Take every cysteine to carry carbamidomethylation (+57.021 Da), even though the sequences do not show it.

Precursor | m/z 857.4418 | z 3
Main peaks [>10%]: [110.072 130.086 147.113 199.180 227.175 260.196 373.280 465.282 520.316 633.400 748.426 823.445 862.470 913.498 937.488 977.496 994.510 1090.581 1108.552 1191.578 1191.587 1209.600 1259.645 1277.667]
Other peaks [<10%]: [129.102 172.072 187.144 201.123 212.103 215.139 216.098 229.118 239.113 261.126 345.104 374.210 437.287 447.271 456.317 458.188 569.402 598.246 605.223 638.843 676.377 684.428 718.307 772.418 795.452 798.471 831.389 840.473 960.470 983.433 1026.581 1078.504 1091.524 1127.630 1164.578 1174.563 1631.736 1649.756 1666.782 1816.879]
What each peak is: 227.175 [b2], 465.282 [b4], 676.377 [b6], 823.445 [b7], 937.488 [b8], 994.510 [b9], 1108.552 [b10], 1209.600 [b11], 1666.782 [b15], 447.271 [b4-18], 1091.524 [b10-17], 1191.587 [b11-18], 1649.756 [b15-17], 199.180 [a2], 437.287 [a4], 795.452 [a7], 172.072 [NG internal], 187.144 [IT-28 internal], 201.123 [LS internal], 212.103 [PN internal], 215.139 [IT internal], 216.098 [NT internal], 229.118 [LD internal], 239.113 [TH internal], 345.104 [DND internal], 458.188 [LDND internal], 110.072 [H immonium]
Interpretation: IITHPNFNGNTLDNDIMLIKLSS
Confidence in the match: 0.90
Next best: none
Mass error: -6.8 ppm; Protein: Trypsin (P00761); Order not shown by the fragments: T3-H4, P5-N6, L12-D15, I16-S23

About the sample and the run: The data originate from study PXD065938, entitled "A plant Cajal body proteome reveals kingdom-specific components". The sample originates from Nicotiana benthamiana. Recorded for this sample: material: leaf; extract: streptavidin-enriched biotinylated proteins; treatment: biotin labelling; method: Q Exactive HF, top7; pooled peak list. enzyme=trypsin. The software merged each recognised isotope cluster into one peak at charge 1.